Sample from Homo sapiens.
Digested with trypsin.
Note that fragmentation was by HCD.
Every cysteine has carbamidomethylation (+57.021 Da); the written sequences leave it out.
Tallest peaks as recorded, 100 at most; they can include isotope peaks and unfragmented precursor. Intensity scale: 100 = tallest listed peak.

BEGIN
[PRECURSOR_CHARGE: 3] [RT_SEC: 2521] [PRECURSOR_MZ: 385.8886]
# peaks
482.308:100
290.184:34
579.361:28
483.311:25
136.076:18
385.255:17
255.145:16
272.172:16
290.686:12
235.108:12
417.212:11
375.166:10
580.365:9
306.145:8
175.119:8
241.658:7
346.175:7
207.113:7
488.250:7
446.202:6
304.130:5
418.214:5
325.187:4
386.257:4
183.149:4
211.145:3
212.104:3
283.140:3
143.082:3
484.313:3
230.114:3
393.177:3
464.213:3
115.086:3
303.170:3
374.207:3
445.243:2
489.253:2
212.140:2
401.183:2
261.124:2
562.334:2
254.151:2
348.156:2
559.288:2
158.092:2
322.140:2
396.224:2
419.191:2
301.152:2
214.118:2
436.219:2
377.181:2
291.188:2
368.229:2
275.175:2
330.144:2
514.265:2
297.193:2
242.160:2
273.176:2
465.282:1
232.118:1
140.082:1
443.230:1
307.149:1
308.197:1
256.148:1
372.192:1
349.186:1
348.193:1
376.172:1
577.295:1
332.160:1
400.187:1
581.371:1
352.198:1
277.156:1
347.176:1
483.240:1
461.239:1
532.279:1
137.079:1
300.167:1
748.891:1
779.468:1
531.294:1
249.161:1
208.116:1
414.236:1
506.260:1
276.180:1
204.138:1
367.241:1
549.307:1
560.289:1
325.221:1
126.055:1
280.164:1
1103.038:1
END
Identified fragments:
ion	m/z
y1	175.12
y2	272.17
y4	482.31
y4²⁺	241.66
y5	579.36
y5²⁺	290.18
b2	235.11
b3	306.15
b4	377.18
b5	464.21
b6	577.30
y1-NH3	158.09
y2-NH3	255.15
y3-NH3	368.23
y4-NH3	465.28
y5-NH3	562.33
b5-H2O	446.20
b6-H2O	559.29
a2	207.11
a4	349.19
a5	436.22
a6	549.31
internal AA-CO	115.09
internal AA	143.08
internal LP-CO	183.15
internal LP	211.15
internal AAS-H2O	212.10
internal AAA	214.12
internal AAS	230.11
internal AAAS	301.15
internal LPP	308.20
Y immonium	136.08
Y immonium 13C	137.08
a2 13C	208.12
y4²⁺ 13C	242.16
y2-NH3 13C	256.15
y2 13C	273.18
y5²⁺ 13C	290.69
y5²⁺ 13C2	291.19
b3 13C	307.15
y4 13C	483.31
y4 13C2	484.31
b6-H2O 13C	560.29
y5 13C	580.37
y5 13C2	581.37
Peptide: YAAASLPPLPR (prob. 0.99)
PTMs: none
Formula: C54H86N14O14
Calculated mass: 1154.6448 Da
Precursor mass error: -0.7 ppm
Source protein: HCLS1-binding protein 3 (HS1BP3, Q53T59)
Position in protein: 85-95
Protein's organism: Homo sapiens
Neutral mass: 1154.644 Da
Order not shown by the fragments: Y1-A2, P8-L9